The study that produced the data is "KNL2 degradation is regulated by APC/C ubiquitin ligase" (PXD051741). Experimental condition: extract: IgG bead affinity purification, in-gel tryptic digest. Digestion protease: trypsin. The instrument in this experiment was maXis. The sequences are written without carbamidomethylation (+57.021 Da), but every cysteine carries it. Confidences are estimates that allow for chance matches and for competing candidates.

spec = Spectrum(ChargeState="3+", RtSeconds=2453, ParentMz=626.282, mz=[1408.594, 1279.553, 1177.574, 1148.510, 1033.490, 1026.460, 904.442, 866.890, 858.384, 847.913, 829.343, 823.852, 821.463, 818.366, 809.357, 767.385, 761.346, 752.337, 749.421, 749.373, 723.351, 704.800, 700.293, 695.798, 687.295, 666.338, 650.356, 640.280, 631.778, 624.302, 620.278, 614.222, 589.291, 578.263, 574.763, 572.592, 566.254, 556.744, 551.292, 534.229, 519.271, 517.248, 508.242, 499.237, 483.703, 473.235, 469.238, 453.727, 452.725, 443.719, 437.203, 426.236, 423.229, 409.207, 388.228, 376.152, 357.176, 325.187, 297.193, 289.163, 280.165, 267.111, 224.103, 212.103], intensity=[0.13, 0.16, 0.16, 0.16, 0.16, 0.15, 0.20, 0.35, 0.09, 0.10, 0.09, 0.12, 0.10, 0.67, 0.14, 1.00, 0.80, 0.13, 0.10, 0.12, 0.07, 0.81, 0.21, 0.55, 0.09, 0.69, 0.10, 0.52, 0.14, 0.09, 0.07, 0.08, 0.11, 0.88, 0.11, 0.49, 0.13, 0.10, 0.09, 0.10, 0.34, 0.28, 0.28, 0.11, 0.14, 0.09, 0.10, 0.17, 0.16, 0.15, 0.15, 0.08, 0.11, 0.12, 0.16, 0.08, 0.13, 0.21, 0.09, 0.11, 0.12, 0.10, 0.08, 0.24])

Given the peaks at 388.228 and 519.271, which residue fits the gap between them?
A difference of 131.043 is observed; it matches methionine (M), residue mass 131.040.

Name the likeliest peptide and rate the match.
GSPNIEMDEHTFMVNR (confidence 0.99)

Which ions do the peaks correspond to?
int. PN (212.103), b3-H2O (224.103), int. EH (267.111), y2 (289.163), int. PNI (325.187), int. NIE (357.176), y3 (388.228), y7-H2O 2+ (443.719), y7 2+ (452.725), b5 (469.238), y8-H2O 2+ (508.242), y8 2+ (517.248), y4 (519.271), y9-NH3 2+ (566.254), y9 2+ (574.763), y14 3+ (578.263), prec-H2O 3+ (620.278), y10 2+ (640.280), y5 (666.338), y11-H2O 2+ (695.798), int. PNIEMD (700.293), y11 2+ (704.800), y6-H2O (749.373), y12-H2O 2+ (752.337), y12 2+ (761.346), y6 (767.385), y13-H2O 2+ (809.357), y13 2+ (818.366), y14-NH3 2+ (858.384), y14 2+ (866.890), y7 (904.442), y8 (1033.490), y9 (1148.510), y10 (1279.553), y11 (1408.594)